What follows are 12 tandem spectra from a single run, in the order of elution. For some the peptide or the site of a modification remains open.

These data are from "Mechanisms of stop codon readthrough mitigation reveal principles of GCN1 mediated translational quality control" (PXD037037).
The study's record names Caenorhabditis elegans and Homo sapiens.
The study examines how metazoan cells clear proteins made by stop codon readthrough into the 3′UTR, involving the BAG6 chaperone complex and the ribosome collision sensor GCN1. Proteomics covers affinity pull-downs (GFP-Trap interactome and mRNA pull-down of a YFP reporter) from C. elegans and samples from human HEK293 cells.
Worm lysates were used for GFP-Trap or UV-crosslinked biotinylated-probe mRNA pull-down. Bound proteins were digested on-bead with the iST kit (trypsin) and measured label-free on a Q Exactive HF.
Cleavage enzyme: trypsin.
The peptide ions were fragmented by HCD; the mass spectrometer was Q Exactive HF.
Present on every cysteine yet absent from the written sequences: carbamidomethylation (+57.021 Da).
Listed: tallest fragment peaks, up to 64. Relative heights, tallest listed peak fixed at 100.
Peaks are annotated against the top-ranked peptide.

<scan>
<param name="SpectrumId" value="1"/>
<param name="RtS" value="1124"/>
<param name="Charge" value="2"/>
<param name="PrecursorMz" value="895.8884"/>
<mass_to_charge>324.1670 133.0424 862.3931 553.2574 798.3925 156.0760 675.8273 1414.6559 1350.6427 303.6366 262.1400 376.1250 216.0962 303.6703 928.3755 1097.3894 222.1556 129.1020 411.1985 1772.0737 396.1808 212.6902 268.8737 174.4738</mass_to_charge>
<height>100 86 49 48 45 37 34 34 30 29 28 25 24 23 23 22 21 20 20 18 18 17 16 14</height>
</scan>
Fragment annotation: y2 +DK at 262.1400 | y7 at 862.3931 | y12 at 1414.6559 | b2 +NT at 216.0962 | b3 +C at 376.1250 | b8 at 928.3755 | y1-H2O at 129.1020 | y7-CH4SO at 798.3925 | y12-CH4SO at 1350.6427 | int. PPKDD at 553.2574 | imm(C(cam)) at 133.0424
Best match: NTCPPKDDPQVM[+15.9949]EDK with an M+1 precursor (prob. 80%)

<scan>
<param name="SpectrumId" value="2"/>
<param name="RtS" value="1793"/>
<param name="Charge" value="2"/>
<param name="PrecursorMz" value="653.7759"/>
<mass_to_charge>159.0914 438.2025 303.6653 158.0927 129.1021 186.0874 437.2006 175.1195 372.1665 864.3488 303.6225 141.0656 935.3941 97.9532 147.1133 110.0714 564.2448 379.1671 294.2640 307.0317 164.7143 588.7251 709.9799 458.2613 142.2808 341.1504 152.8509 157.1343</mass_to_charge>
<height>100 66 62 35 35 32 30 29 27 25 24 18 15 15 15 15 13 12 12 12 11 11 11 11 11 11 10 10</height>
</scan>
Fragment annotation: y1 +K at 147.1133 | y5 at 564.2448 | y8 +DNA at 864.3488 | y9 +A at 935.3941 | b2 +NA at 186.0874 | b3 +W at 372.1665 | y1-H2O at 129.1021 | a2 at 158.0927 | imm(W) at 159.0914
Best match: NAWADNAN[+0.9840]ACAK (prob. 60%); or NAWADN[+0.9840]ANACAK (prob. 5%)

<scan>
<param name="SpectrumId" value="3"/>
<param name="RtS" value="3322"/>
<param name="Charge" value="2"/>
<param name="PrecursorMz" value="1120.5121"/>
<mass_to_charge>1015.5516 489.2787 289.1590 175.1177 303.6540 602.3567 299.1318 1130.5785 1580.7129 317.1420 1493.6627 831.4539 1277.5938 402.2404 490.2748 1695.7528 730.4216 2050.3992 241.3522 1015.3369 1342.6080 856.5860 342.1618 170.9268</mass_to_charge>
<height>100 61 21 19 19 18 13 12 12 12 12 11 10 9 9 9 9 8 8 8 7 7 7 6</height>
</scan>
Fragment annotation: y1 +R at 175.1177 | y2 +N at 289.1590 | y3 +L at 402.2404 | y4 +S at 489.2787 | y5 +I at 602.3567 | y6 +Q at 730.4216 | y7 +T at 831.4539 | y9 +PS at 1015.5516 | y10 +D at 1130.5785 | y11 +M[+15.9949] at 1277.5938 | y13 +SE at 1493.6627 | y14 +S at 1580.7129 | y15 +D at 1695.7528 | b3 +TSQ at 317.1420 | b3-H2O at 299.1318
Best match: TSQLNDSSEM[+15.9949]DPSTQISLNR with an M+1 precursor (prob. 98%)
Molecular formula: C88H147N27O39S
Explained intensity: 81%
Protein's organism: Homo sapiens
Residues the ladder does not order: T1-Q3, L4-N5, S8-E9, P12-S13

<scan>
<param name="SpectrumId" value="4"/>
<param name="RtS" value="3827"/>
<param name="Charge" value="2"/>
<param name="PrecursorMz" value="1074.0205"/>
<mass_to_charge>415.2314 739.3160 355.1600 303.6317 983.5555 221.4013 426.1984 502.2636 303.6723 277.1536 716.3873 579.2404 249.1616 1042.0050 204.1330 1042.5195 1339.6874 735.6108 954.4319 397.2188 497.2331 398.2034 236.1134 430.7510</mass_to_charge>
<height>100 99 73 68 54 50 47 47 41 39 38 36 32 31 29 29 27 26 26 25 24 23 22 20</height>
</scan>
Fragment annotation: y2 +GK at 204.1330 | y4 +PN at 415.2314 | y5 +S at 502.2636 | y7 +TL at 716.3873 | y10 +PAV at 983.5555 | b2 +YI at 277.1536 | y4-H2O at 397.2188 | y4-NH3 at 398.2034 | a2 at 249.1616
Best match: YIAEPSMHSM[+15.9949]PAVTLSPNGK with an M+1 precursor (prob. 60%); or YIAEPSM[+15.9949]HSMPAVTLSPNGK with an M+1 precursor (prob. 30%)
Protein's organism: Homo sapiens

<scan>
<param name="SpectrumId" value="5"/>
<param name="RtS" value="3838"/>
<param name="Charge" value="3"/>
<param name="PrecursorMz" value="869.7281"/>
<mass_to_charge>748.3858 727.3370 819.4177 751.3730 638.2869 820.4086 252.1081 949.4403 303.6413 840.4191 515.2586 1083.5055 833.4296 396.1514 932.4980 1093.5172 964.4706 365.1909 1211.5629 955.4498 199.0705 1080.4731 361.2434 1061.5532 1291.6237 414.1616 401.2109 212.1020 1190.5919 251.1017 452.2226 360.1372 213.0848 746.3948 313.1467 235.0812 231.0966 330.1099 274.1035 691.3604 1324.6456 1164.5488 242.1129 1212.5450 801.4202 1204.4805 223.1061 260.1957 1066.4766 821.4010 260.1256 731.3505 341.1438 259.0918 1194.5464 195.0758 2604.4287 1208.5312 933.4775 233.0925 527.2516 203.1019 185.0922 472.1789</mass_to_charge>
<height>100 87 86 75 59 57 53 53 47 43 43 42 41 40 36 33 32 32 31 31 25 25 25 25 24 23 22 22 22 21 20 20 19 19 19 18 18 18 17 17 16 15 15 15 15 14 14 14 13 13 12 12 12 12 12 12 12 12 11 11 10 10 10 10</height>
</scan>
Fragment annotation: y2 +LK at 260.1957 | y3 +T at 361.2434 | y6 +NSE at 691.3604 | y7 +G at 748.3858 | y8 +A at 819.4177 | y9 +L at 932.4980 | y10 +E at 1061.5532 | y11 +E at 1190.5919 | y12 +T at 1291.6237 | b2 +NH at 252.1081 | b3 +L at 365.1909 | b4 +S at 452.2226 | b6 +GE at 638.2869 | b7 +I at 751.3730 | y7-NH3 at 731.3505 | y8-H2O^2+ at 401.2109 | b2-NH3 at 235.0812 | int. SGE at 274.1035 | int. TEE at 360.1372
Best match: NHLSGEICEM[+15.9949]QTEELAGNSETLK with an M+1 precursor (prob. 98%)
Molecular formula: C105H172N30O43S2
Explained intensity: 39%
Protein's organism: Homo sapiens
Residues the ladder does not order: N1-H2, G5-E6, C8-Q11, N18-E20, L22-K23

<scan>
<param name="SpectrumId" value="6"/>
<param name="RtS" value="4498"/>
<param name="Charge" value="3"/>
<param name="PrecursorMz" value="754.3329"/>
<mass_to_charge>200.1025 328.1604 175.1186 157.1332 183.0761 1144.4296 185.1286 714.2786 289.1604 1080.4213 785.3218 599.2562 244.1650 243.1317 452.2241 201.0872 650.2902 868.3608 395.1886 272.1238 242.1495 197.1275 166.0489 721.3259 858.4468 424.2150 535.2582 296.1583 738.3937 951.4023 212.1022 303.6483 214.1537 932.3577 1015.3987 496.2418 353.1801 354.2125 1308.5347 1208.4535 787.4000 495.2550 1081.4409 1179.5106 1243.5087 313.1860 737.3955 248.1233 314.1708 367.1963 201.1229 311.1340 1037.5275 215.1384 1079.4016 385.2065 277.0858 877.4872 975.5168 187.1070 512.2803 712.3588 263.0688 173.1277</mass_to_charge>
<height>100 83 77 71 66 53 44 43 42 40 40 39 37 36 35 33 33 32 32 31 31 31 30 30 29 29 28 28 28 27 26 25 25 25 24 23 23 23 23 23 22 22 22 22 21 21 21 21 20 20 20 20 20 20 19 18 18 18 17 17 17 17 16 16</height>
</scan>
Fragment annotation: y1 +R at 175.1186 | y2 +N at 289.1604 | y3 +Y at 452.2241 | y4 +M[+15.9949] at 599.2562 | y5 +D at 714.2786 | y6 +A at 785.3218 | y8 +MM[+31.9898] at 1079.4016 | b2 +AQ at 200.1025 | b3 +Q at 328.1604 | b5 +LA at 512.2803 | b7 +AE at 712.3588 | y4-CH4SO at 535.2582 | y5-CH4SO at 650.2902 | y6-CH4SO at 721.3259 | y8-CH4SO at 1015.3987 | y9-CH4SO at 1144.4296 | y10-CH4SO at 1243.5087 | b2-NH3 at 183.0761 | b3-NH3 at 311.1340 | b4-NH3 at 424.2150 | b5-NH3 at 495.2550 | int. AAE at 272.1238 | int. AEL-H2O at 296.1583 | int. QLA at 313.1860 | int. AEL at 314.1708 | int. LAAE at 385.2065
Best match: AQQLAAELEVEMM[+31.9898]ADM[+15.9949]YNR (prob. 50%); or AQQLAAELEVEM[+31.9898]MADM[+15.9949]YNR (prob. 40%)
Protein's organism: Homo sapiens

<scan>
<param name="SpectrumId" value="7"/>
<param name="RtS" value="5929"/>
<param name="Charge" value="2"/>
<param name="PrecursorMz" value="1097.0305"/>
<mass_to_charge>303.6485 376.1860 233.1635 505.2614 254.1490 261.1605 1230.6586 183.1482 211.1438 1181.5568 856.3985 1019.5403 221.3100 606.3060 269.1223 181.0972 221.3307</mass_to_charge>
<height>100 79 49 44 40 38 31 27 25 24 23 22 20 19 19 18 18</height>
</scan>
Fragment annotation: y5 at 505.2614 | y6 +T at 606.3060 | y8 +SY at 856.3985 | b2 +FI at 261.1605 | b3 +D at 376.1860 | a2 at 233.1635
Best match: FIDVPTLCEM[+15.9949]LSYTPSSSK with an M+2 precursor (prob. 85%)
Molecular formula: C96H151N21O33S2
Explained intensity: 42%
Protein's organism: Homo sapiens
Residues the ladder does not order: F1-I2, V4-L11, S12-Y13, P15-K19

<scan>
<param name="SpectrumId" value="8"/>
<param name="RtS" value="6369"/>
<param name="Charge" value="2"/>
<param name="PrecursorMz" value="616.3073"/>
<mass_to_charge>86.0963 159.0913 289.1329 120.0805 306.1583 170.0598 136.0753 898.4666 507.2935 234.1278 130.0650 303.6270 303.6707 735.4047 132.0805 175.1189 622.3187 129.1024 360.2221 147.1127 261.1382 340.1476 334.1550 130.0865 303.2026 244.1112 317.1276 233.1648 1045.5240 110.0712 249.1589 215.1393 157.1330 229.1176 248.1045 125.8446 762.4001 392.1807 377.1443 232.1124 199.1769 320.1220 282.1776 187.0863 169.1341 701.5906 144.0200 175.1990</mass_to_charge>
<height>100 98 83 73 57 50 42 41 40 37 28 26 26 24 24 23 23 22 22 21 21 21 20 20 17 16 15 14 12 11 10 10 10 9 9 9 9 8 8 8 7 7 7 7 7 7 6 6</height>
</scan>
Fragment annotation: y1 +K at 147.1127 | y3 +GV at 303.2026 | y4 +G at 360.2221 | y5 +F at 507.2935 | y6 +D at 622.3187 | y7 +I at 735.4047 | y8 +Y at 898.4666 | b2 +WF at 334.1550 | y1-H2O at 129.1024 | y1-NH3 at 130.0865 | a2 at 306.1583 | int. ID at 229.1176 | int. DFG at 320.1220 | int. DFGG at 377.1443 | int. YID at 392.1807 | imm(L/I) at 86.0963 | imm(F) at 120.0805 | imm(Y) at 136.0753 | imm(W) at 159.0913
Best match: WFYIDFGGVK (prob. 99%)
Molecular formula: C63H82N12O14
Precursor error: -5.9 ppm
Explained intensity: 56%
Protein's organism: Homo sapiens
Residues the ladder does not order: W1-F2, G8-V9

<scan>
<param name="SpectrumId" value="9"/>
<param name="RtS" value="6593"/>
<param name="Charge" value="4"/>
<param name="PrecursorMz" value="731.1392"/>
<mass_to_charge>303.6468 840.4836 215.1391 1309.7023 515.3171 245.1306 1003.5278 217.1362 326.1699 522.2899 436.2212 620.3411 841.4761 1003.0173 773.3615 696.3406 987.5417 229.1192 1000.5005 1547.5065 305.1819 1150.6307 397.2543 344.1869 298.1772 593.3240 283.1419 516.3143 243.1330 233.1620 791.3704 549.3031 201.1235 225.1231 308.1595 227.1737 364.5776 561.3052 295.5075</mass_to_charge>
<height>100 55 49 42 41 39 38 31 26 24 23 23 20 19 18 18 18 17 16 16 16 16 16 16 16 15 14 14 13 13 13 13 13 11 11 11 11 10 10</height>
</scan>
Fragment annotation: y3 +HLK at 397.2543 | y9 at 1000.5005 | y12 +PLV at 1309.7023 | y18^2+ at 1003.0173 | b2 +EL at 243.1330 | b2-H2O at 225.1231 | b3-H2O at 326.1699 | a2 at 215.1391 | int. PSFINH at 696.3406 | y18^2+ isotope at 1003.5278
Best match: ELTLTATSVPSFINHPLVCGPAFAHLK with an M+1 precursor (prob. 85%)
Molecular formula: C134H210N34O37S
Explained intensity: 28%
Protein's organism: Homo sapiens
Residues the ladder does not order: E1-L2, T3-V9, P10-H15, P16-V18, C19-A24, H25-K27

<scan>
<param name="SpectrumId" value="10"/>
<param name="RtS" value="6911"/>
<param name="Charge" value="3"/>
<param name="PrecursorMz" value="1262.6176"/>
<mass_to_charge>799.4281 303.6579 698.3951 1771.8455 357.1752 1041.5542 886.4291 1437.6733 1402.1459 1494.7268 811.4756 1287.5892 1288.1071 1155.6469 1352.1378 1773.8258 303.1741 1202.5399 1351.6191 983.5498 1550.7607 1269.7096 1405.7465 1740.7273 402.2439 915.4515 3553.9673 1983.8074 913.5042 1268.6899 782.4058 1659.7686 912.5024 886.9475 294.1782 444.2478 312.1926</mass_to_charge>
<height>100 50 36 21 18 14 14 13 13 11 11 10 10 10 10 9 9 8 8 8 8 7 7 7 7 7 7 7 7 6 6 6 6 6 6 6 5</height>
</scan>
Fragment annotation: y3 +AGR at 303.1741 | y4 +V at 402.2439 | y7 +PQA at 698.3951 | y8 +L at 811.4756 | y10 +TE at 1041.5542 | y12 +NI at 1268.6899 | y13 +H at 1405.7465 | y17 at 1771.8455 | y17^2+ at 886.4291 | y23^2+ at 1202.5399 | y25^2+ +GL at 1287.5892 | y27^2+ +GA at 1351.6191 | y28^2+ +T at 1402.1459 | y29^2+ +A at 1437.6733 | y31^2+ +LL at 1550.7607 | b3 +LQD at 357.1752 | b7 at 799.4281 | b8 +L at 912.5024 | b9 +A at 983.5498 | b7-NH3 at 782.4058 | b8 isotope at 913.5042
Best match: LQDISELLATGAGLSESEAEPD[-18.0106]GDHNITELPQAVAGR (prob. 20%); or LQDISELLATGAGLSESEAEPDGD[-18.0106]HNITELPQAVAGR (prob. 20%)

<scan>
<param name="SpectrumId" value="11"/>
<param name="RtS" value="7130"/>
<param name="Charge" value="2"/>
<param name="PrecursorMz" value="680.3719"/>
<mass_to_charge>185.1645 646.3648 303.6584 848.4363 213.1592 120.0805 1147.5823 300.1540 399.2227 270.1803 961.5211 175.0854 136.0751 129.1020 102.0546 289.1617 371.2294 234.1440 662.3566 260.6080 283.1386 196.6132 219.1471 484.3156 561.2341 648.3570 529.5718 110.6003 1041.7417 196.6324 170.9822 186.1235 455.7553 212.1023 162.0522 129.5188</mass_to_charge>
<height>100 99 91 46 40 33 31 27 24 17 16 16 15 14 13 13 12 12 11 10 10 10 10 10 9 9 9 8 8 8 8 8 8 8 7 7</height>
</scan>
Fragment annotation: y3 +GGR at 289.1617 | y6 +PLF at 646.3648 | y7 +W[+15.9949] at 848.4363 | y8 +L at 961.5211 | y10 +GE at 1147.5823 | b2 +VL at 213.1592 | b3 +G at 270.1803 | b4 +E at 399.2227 | a2 at 185.1645 | a4 at 371.2294 | int. LGE at 300.1540 | imm(E) at 102.0546 | imm(F) at 120.0805
Best match: VLGELW[+15.9949]PLFGGR (prob. 75%)

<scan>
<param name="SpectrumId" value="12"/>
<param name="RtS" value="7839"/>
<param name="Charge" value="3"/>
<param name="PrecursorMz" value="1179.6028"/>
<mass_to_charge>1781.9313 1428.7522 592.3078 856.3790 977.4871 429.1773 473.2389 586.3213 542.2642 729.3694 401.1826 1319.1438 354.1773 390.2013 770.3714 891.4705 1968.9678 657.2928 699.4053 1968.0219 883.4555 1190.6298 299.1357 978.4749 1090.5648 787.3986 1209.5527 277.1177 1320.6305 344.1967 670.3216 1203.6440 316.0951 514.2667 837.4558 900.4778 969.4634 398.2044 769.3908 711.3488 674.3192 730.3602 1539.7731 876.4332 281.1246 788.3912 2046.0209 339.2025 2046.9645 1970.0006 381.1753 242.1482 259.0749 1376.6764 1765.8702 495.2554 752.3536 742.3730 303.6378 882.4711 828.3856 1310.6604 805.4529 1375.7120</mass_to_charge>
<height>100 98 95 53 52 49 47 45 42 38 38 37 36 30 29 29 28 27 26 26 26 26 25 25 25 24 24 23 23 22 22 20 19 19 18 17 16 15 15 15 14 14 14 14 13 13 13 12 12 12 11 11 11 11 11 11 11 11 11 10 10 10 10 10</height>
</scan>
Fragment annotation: y4 at 495.2554 | y5 +P at 592.3078 | y6 +H at 729.3694 | y7 +F at 876.4332 | y8 +T at 977.4871 | y9 +I at 1090.5648 | y10 +L at 1203.6440 | y12 +PQ at 1428.7522 | y16 at 1781.9313 | y16^2+ at 891.4705 | y18 +GE at 1968.0219 | y22^2+ at 1190.6298 | y24^2+ +PC at 1319.1438 | y25^2+ +L at 1375.7120 | b3 +NSP at 299.1357 | b4 +V at 398.2044 | b6 +FE at 674.3192 | b7 +L at 787.3986 | b8 +L at 900.4778 | y6-H2O at 711.3488 | y13-NH3 at 1539.7731 | b3-H2O at 281.1246 | b4-NH3 at 381.1753 | b6-NH3 at 657.2928 | b7-H2O at 769.3908 | b7-NH3 at 770.3714 | b8-H2O at 882.4711 | b8-NH3 at 883.4555 | b12-NH3 at 1310.6604 | int. QL at 242.1482 | int. FE at 277.1177 | int. PQL at 339.2025 | int. PVF at 344.1967 | int. QPQ at 354.1773 | int. FEL at 390.2013 | int. PVFE at 473.2389 | int. PVFEL at 586.3213 | int. PCGIIQ[+0.9840] at 670.3216 | int. PVFELL at 699.4053
Best match: NSPVFELLPCGIIQ[+0.9840]GEPGAQPQLITFHPSFNK (prob. 80%); or NSPVFELLPCGIIQGEPGAQPQLITFHPSFNK with an M+1 precursor (prob. 10%)
Protein's organism: Homo sapiens